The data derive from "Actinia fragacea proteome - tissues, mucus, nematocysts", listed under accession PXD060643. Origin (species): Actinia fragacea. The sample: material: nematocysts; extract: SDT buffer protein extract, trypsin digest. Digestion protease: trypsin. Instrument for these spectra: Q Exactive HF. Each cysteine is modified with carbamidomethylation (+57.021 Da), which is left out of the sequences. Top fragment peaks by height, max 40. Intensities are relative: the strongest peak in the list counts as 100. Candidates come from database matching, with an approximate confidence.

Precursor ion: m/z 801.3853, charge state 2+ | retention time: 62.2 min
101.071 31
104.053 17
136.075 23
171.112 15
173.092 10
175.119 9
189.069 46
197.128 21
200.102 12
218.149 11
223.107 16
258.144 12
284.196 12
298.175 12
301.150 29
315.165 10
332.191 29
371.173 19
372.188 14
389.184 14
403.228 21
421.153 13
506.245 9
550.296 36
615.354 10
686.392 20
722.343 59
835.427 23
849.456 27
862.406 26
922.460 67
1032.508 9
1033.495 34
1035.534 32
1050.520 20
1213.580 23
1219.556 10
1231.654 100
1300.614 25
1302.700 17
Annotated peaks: {"y2 +AK": 218.149, "y3 +N": 332.191, "y4 +A": 403.228, "y5 +F": 550.296, "y7 +GD": 722.343, "y8 +L": 835.427, "y9 +S": 922.460, "y10 +Q": 1050.520, "y11 +Y": 1213.580, "y12 +S": 1300.614, "b2 +MG": 189.069, "b4 +LS": 389.184, "y3-NH3": 315.165, "y10-H2O": 1032.508, "y10-NH3": 1033.495, "b4-H2O": 371.173, "b8-H2O": 862.406, "internal-GL": 171.112, "internal-GLS": 258.144, "immonium Q": 101.071, "immonium M": 104.053, "immonium Y": 136.075}
Ranked matches: {"MGLSYQSLGDFANAK": "99%"}
Modifications: none | Precursor mass error: +0.3 ppm | Explained intensity: 60% | Cleavages seen: 11 of 14 | Source protein: Small glutamine-rich tetratricopeptide repeat-containing protein alpha-like (LOC116307820, A0A6P8J2Y9) | Measured neutral mass: 1600.756 Da
Another precursor seems to contribute: TAQAPVWYAAAANLR [z=2] - b2 173.092, y1 175.119, b3 301.150, b4 372.188, y6 615.354, y7 686.392, y8 849.456, y9 1035.534, y11 1231.654